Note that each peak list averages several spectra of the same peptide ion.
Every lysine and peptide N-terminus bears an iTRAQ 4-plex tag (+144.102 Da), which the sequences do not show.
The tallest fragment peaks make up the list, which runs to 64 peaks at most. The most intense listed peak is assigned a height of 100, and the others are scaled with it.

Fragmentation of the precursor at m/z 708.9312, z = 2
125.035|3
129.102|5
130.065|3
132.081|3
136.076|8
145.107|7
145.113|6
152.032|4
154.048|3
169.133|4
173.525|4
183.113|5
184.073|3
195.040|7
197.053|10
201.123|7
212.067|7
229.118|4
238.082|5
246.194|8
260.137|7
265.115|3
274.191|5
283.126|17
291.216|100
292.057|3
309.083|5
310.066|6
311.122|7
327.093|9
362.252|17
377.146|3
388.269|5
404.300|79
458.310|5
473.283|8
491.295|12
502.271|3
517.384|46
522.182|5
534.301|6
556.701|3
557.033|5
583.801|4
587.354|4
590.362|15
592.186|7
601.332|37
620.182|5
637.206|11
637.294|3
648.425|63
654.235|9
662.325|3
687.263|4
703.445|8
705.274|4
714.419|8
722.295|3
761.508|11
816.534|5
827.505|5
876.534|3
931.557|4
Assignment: DLLDLLVEAK
Probability correct: 99%
Other contenders: none close
PTMs: only the fixed ones; Elemental formula: C59[13C]6H113N13[15N]2O19; Bonds covered: 8 of 9
Interpreted peaks:
125.035|3 [unknown]
129.102|5 [unknown]
130.065|3 [unknown]
132.081|3 [unknown]
136.076|8 [unknown]
145.107|7 [cleaved tag]
145.113|6 [unknown]
152.032|4 [unknown]
154.048|3 [unknown]
169.133|4 [unknown]
173.525|4 [unknown]
183.113|5 [unknown]
184.073|3 [unknown]
195.040|7 [unknown]
197.053|10 [unknown]
201.123|7 [unknown]
212.067|7 [unknown]
229.118|4 [unknown]
238.082|5 [unknown]
246.194|8 [unknown]
260.137|7 [b1]
265.115|3 [unknown]
274.191|5 [y1-NH3]
283.126|17 [unknown]
291.216|100 [y1]
292.057|3 [unknown]
309.083|5 [unknown]
310.066|6 [unknown]
311.122|7 [unknown]
327.093|9 [unknown]
362.252|17 [y2]
377.146|3 [unknown]
388.269|5 [unknown]
404.300|79 [unknown]
458.310|5 [a3]
473.283|8 [y3-H2O]
491.295|12 [y3]
502.271|3 [unknown]
517.384|46 [unknown]
522.182|5 [unknown]
534.301|6 [unknown]
556.701|3 [unknown]
557.033|5 [unknown]
583.801|4 [unknown]
587.354|4 [unknown]
590.362|15 [y4]
592.186|7 [unknown]
601.332|37 [b4]
620.182|5 [unknown]
637.206|11 [unknown]
637.294|3 [unknown]
648.425|63 [unknown]
654.235|9 [unknown]
662.325|3 [unknown]
687.263|4 [unknown]
703.445|8 [y5]
705.274|4 [unknown]
714.419|8 [b5]
722.295|3 [unknown]
761.508|11 [unknown]
816.534|5 [y6]
827.505|5 [b6]
876.534|3 [unknown]
931.557|4 [y7]

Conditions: The sample is from Plasmodium falciparum. Fragmentation = HCD.